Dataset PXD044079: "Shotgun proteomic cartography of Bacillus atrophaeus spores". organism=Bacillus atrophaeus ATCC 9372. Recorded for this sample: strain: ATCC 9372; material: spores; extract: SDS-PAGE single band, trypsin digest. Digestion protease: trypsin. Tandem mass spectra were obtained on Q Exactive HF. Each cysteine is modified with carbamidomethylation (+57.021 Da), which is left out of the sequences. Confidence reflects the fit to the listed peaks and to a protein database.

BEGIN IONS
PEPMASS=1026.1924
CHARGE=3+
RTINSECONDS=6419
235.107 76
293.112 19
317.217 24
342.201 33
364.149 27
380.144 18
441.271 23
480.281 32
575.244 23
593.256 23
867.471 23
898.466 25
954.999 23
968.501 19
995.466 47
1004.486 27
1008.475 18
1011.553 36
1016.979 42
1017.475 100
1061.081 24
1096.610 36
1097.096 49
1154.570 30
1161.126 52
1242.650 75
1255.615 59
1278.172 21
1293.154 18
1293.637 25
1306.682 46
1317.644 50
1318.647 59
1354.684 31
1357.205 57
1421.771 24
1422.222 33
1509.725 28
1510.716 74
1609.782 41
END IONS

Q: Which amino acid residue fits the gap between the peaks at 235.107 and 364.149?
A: A gap of 129.042 fits glutamate (E), residue mass 129.043.

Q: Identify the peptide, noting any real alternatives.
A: AYETGAYEAVLIRDGIVTEGTSSNVYAVK - 99%

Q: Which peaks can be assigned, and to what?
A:
- y3, 317.217
- y4, 480.281
- y9, 968.501
- y11, 1154.570
- y12, 1255.615
- y13, 1354.684
- y17++, 898.466
- y18++, 954.999
- y19++, 1011.553
- y20++, 1061.081
- y21++, 1096.610
- y22++, 1161.126
- y23++, 1242.650
- y24++, 1278.172
- y25++, 1306.682
- y26++, 1357.205
- b2, 235.107
- b3, 364.149
- b6, 593.256
- b15, 1609.782
- b6-H2O, 575.244
- YE internal, 293.112

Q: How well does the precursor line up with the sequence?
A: The m/z calculates to 1026.1873, so the error is +5.0 ppm.

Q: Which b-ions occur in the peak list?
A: b2, b3, b6 and b15.

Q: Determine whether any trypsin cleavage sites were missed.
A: 1, on the C-terminal side of R13.

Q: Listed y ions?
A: y3, y4, y9, y11, y12, y13, y17, y18, y19, y20, y21, y22, y23, y24, y25 and y26.